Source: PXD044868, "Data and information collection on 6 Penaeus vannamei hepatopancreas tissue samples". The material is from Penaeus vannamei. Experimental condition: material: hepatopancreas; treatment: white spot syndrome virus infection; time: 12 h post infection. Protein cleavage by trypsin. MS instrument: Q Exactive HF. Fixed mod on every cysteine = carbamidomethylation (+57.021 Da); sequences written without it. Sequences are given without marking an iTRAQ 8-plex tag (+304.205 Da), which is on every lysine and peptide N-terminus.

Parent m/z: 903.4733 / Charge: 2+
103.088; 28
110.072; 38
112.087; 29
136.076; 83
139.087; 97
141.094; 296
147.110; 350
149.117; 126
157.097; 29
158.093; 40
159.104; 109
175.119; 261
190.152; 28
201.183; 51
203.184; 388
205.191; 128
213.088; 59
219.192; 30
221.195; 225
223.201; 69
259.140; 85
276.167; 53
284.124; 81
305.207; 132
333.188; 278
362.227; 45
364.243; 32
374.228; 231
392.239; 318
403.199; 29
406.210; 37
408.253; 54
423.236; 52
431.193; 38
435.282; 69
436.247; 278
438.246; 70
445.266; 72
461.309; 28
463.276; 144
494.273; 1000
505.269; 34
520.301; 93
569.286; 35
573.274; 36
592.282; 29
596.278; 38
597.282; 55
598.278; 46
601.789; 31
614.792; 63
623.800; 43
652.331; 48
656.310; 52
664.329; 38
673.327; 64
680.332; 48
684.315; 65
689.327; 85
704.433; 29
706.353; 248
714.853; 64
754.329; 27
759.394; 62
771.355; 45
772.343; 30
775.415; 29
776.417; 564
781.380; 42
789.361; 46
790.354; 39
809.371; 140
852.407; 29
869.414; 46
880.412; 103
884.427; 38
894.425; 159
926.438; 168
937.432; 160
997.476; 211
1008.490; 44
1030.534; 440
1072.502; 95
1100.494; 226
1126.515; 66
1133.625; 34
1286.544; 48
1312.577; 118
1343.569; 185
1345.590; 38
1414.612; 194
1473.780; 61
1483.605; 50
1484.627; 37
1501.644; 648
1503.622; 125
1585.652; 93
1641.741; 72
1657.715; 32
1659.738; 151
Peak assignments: immonium R-NH3 (112.087), y_1-NH3 (158.093), y_1 (175.119), y_2-NH3 (259.140), y_2 (276.167), y_3 (333.188), y_4-NH3 (431.193), b_1 (461.309), y_7 (673.327), b_4-NH3 (759.394), b_4 (776.417), y_10 (1030.534), b_7 (1133.625)
Call: READPLFPGADGTR
ID confidence: very high, 99%
Modifications: only the fixed ones | Share of listed intensity explained: 17% | Bonds covered: 6 of 13 | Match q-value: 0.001 | Source protein: Variable lymphocyte receptor C (C7M84_002343, A0A423TR60) | Residues: 368-381 | Taxon: Penaeus vannamei | Precursor neutral mass: 1804.932 Da